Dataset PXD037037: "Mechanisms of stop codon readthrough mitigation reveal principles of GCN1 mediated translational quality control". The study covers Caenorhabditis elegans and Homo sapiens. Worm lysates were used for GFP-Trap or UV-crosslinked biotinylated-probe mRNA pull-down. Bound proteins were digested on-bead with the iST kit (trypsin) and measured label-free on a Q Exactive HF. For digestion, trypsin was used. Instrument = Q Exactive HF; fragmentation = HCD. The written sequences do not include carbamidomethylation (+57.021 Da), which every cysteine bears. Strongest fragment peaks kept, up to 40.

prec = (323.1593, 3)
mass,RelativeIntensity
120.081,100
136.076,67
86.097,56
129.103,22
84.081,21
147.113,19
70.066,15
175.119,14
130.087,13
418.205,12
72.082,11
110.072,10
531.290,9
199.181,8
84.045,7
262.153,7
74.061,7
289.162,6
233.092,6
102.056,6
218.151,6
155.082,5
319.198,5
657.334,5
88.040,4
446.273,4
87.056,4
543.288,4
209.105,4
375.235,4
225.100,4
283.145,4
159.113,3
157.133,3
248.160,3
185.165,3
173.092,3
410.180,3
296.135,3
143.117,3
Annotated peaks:
mz,ion
147.11,y1
74.06,y1^2+
248.16,y2
319.20,y3
543.29,y5
657.33,y6
129.10,y1-H2O
130.09,y1-NH3
283.15,a2
155.08,internal AT-H2O
173.09,internal AT
209.11,internal HA
225.10,internal SH
296.14,internal SHA
410.18,internal NSHA
84.08,Imm-K-NH3
87.06,Imm-N
110.07,Imm-H
120.08,Imm-F
136.08,Imm-Y
Rank 1: FYNSHATK
Match confidence: high, 98%
Mods: none; Elemental formula: C44H62N12O13; Precursor error: +0.1 ppm; Backbone bonds with an ion: 5 of 7; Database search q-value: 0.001; Stretches of unproven order: F1-Y2, S4-H5